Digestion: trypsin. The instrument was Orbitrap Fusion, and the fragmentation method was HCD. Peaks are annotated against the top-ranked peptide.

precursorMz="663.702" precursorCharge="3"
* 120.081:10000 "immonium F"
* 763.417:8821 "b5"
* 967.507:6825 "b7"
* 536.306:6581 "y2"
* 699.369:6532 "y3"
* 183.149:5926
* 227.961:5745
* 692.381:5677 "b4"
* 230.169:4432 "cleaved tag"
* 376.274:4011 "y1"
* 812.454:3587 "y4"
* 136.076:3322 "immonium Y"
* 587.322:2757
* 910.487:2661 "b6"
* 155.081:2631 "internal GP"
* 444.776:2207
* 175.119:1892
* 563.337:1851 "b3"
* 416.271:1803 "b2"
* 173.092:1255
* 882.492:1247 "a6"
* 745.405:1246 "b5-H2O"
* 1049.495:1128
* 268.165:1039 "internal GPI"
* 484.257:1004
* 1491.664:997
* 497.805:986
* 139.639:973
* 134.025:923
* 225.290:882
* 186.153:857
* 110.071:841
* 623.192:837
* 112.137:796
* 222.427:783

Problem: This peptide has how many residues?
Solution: Peptide length = 13 residues.

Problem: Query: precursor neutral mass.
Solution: Evaluating 3 × (m/z − 1.00728) gives 1988.084 Da.

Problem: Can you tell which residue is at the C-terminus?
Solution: K (lysine).

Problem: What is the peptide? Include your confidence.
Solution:
- (+229.16)-SVFEAFGPILYC(+57.02)K(+229.16): 99%

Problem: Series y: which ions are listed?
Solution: y1, y2, y3 and y4.